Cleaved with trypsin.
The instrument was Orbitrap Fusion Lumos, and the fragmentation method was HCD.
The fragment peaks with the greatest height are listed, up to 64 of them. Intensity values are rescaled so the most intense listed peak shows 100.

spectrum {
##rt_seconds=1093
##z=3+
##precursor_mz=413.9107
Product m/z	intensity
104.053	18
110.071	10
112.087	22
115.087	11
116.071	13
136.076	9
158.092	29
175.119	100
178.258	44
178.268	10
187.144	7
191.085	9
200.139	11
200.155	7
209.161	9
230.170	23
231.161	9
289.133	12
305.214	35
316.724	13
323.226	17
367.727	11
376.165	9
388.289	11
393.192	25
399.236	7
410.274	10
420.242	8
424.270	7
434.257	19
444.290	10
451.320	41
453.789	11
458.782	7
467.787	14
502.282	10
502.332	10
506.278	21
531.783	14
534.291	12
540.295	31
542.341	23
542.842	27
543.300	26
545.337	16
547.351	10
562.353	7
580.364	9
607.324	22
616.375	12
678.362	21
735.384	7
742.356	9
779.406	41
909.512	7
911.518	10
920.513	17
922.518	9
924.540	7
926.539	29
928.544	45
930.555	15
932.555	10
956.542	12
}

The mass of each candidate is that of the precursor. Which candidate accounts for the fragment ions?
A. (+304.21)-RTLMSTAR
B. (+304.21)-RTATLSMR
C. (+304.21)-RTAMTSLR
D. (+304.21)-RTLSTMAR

B, peptide (+304.21)-RTATLSMR.

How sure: confident
Ion assignments: 175.119: y_1, 779.406: y_7, 305.214: intact tag, 158.092: y_1-NH3, 393.192: y_3, 607.324: y_5, 112.087: imm(R-NH3), 678.362: y_6, 506.278: y_4, 104.053: imm(M), 545.337: b_2-NH3, 467.787: b_6^2, 289.133: y_2-NH3, 616.375: b_3-NH3, 367.727: b_4^2, 231.161: b_1^2, 376.165: y_3-NH3, 424.270: b_5^2, 458.782: b_6-H2O^2